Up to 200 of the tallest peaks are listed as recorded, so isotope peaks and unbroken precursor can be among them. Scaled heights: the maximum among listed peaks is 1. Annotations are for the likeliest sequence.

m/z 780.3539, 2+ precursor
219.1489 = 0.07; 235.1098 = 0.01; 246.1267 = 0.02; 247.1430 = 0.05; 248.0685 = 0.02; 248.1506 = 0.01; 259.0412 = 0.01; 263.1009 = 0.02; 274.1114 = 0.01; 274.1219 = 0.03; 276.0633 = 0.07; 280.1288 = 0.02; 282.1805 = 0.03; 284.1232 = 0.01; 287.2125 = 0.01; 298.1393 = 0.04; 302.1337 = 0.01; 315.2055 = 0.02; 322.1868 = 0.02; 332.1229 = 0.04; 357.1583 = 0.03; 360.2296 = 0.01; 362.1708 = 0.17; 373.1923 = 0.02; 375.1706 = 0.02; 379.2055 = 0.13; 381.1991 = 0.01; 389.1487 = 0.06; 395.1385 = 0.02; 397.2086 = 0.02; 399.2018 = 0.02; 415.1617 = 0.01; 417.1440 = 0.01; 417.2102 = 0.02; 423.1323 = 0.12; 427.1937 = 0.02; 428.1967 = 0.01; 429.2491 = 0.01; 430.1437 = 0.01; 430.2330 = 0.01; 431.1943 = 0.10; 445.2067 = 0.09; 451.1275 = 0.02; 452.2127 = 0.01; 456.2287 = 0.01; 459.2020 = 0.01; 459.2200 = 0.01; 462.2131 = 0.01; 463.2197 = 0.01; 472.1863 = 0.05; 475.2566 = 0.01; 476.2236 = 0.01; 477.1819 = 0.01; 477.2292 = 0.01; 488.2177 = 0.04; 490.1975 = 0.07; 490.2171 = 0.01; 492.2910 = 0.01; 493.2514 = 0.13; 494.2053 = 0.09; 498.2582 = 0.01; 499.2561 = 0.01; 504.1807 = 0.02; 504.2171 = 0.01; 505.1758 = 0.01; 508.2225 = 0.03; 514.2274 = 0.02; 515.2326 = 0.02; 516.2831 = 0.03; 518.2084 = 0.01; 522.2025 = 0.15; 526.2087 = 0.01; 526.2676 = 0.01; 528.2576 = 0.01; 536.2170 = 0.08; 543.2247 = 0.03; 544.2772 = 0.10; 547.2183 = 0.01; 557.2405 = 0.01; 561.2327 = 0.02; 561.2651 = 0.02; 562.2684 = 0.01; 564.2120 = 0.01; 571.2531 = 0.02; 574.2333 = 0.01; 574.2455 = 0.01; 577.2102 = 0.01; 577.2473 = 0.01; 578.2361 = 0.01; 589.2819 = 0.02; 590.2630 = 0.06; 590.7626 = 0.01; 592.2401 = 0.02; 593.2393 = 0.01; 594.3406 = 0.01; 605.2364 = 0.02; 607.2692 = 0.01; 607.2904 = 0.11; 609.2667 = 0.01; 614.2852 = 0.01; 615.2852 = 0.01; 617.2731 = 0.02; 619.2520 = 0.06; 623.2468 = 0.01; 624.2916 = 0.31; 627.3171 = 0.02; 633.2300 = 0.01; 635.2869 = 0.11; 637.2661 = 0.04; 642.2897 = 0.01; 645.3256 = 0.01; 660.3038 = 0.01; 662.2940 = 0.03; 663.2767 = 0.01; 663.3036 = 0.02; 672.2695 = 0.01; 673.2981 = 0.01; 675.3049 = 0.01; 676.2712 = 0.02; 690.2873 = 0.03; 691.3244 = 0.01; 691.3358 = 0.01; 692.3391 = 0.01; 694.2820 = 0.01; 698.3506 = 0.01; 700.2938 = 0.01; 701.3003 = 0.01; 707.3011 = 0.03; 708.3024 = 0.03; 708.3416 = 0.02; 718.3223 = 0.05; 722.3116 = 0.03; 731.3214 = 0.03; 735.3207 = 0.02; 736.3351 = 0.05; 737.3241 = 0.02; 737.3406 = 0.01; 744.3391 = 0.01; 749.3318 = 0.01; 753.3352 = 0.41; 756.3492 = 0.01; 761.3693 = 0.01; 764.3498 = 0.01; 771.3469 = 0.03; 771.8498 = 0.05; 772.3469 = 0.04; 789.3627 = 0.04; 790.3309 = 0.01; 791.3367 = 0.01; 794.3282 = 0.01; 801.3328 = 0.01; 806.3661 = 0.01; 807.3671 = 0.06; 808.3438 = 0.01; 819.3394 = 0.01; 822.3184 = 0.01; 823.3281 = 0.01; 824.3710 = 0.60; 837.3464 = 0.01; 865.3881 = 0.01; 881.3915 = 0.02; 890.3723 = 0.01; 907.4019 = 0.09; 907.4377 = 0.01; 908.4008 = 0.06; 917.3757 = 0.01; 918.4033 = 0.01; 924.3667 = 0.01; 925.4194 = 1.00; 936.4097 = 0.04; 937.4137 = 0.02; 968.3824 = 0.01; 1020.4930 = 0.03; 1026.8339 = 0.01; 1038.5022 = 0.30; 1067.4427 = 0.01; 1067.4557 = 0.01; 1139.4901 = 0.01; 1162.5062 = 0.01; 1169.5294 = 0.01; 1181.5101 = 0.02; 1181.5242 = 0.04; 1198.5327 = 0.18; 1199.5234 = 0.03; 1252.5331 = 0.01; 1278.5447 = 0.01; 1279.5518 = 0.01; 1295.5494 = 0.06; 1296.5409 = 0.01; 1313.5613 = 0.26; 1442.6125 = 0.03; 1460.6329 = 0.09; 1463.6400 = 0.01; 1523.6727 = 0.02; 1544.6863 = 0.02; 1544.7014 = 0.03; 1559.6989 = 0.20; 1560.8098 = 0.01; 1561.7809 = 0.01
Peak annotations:
- a2, 219.1489
- FD-CO internal, 235.1098
- C(+57.02)L-CO internal, 246.1267
- b2, 247.1430
- DC(+57.02)-CO internal, 248.0685
- FD internal, 263.1009
- C(+57.02)L internal, 274.1219
- DC(+57.02) internal, 276.0633
- TAE-H2O internal, 284.1232
- TAE internal, 302.1337
- y2, 322.1868
- C(+57.02)LT-H2O internal, 357.1583
- b3, 362.1708
- C(+57.02)LT internal, 375.1706
- y3, 379.2055
- DC(+57.02)L internal, 389.1487
- FDC(+57.02) internal, 423.1323
- y4-NH3, 476.2236
- y4-NH3 isotope, 477.2292
- DC(+57.02)LT internal, 490.1975
- y4, 493.2514
- a4, 494.2053
- b4, 522.2025
- FDC(+57.02)L internal, 536.2170
- y5-NH3, 607.2692
- a5, 607.2904
- b5-H2O, 617.2731
- y5, 624.2916
- b5, 635.2869
- a6, 708.3416
- b6-H2O, 718.3223
- y12-NH3^2+, 722.3116
- y6-H2O, 735.3207
- b6, 736.3351
- b6 isotope, 737.3406
- y6, 753.3352
- precursor-H2O^2+, 771.3469
- precursor-H2O^2+ isotope, 771.8498
- precursor-H2O^2+ 2nd isotope, 772.3469
- b7-H2O, 789.3627
- y7-H2O, 806.3661
- b7, 807.3671
- y7, 824.3710
- y8-H2O, 907.4019
- y8-H2O isotope, 908.4008
- b8-H2O, 918.4033
- y8, 925.4194
- b8, 936.4097
- b8 isotope, 937.4137
- y9-H2O, 1020.4930
- y9, 1038.5022
- b9, 1067.4557
- y10, 1198.5327
- y11-H2O, 1295.5494
- y11, 1313.5613
- y12-H2O, 1442.6125
- y12, 1460.6329
- precursor, 1559.6989
Peptide call: VFDC(+57.02)LTAEMNGFR, 99%
Modified residues: carbamidomethylation on C4
Precursor mass error: +1.5 ppm
Explained intensity: 72%
Bond coverage: 11 of 12
Neutral mass: 1558.693 Da
Order not shown by the fragments: F12-R13

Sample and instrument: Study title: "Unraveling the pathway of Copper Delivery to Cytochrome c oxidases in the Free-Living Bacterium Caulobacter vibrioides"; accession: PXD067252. Taxonomy: Caulobacter vibrioides NA1000. Experimental condition: strain: NA1000; material: whole cells. The proteins had been digested by trypsin. These spectra were measured on timsTOF Pro.